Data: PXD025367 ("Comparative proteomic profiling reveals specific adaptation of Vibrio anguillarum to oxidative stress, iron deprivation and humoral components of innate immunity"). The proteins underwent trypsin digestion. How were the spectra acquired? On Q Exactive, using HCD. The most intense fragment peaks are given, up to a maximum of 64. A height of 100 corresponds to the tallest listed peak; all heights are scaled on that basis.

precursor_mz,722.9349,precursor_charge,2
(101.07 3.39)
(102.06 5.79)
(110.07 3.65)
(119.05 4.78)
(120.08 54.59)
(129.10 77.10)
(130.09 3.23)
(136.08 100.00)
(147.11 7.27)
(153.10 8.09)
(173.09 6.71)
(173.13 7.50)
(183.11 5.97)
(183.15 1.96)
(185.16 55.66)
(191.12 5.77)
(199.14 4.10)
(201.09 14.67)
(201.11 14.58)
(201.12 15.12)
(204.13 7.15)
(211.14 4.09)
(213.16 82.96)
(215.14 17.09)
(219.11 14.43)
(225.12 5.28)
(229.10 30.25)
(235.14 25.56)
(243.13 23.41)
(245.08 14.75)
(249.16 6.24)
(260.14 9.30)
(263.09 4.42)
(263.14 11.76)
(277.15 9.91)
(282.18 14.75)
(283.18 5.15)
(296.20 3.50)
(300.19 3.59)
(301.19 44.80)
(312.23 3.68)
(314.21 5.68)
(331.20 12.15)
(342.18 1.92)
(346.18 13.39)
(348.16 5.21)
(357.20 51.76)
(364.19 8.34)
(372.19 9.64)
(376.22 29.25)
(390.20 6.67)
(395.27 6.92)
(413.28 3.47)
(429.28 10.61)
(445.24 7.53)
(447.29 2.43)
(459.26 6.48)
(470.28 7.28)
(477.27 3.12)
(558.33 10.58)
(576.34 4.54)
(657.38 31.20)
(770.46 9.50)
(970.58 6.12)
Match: VLYVTVIPMKPGK
Confidence in the match: 99%
Modified residues: none; Theoretical neutral mass: 1443.8523 Da; Cleavages seen: 10 of 12; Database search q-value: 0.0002
Peaks accounted for: y1-H2O (129.10), y1-NH3 (130.09), Y immonium (136.08), y1 (147.11), int VT-CO (173.13), int VT-H2O (183.11), int IP-CO (183.15), a2 (185.16), int PM-CO (201.11), int VT (201.12), y2 (204.13), int IP (211.14), b2 (213.16), int PM (229.10), int YV-CO (235.14), int LY-CO (249.16), int MK (260.14), int YV (263.14), int LY (277.15), int VTV-H2O (282.18), y3-H2O (283.18), int TVI-H2O (296.20), int VTV (300.19), y3 (301.19), int TVI (314.21), int IPM (342.18), int YVT-H2O (346.18), int PMK (357.20), int YVT (364.19), b3 (376.22), int VTVI (413.28), y4 (429.28), int IPMK (470.28), int LYVT (477.27), b5-H2O (558.33), b5 (576.34), y6 (657.38), y7 (770.46), y9 (970.58)